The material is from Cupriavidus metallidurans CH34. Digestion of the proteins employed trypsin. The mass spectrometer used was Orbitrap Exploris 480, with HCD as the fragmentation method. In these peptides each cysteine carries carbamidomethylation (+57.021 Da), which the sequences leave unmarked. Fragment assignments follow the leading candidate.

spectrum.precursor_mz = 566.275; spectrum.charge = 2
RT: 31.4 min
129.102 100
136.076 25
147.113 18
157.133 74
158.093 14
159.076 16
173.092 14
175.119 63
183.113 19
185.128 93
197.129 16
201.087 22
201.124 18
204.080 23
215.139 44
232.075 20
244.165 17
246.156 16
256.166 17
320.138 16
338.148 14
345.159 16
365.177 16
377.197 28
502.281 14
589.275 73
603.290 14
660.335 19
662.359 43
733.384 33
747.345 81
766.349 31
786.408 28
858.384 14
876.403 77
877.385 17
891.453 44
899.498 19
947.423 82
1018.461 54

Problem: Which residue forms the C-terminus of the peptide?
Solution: Arginine, R.

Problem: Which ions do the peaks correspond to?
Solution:
175.119 → y(1)
377.197 → y(3)
589.275 → y(5)
747.345 → y(7)
947.423 → y(9)
1018.461 → y(10)
185.128 → b(2)
256.166 → b(3)
158.093 → y(1)-17
858.384 → y(8)-18
157.133 → a(2)
159.076 → internal GT
173.092 → internal AE-28
201.087 → internal AE

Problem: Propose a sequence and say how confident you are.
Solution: IAAEGTPDAMR (secure)

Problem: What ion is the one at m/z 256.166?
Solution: Assignment for m/z 256.166: b(3), i.e. the first 3 residues (IAA), charge 1+.

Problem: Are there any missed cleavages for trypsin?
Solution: None were missed.

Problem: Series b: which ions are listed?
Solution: b2 and b3.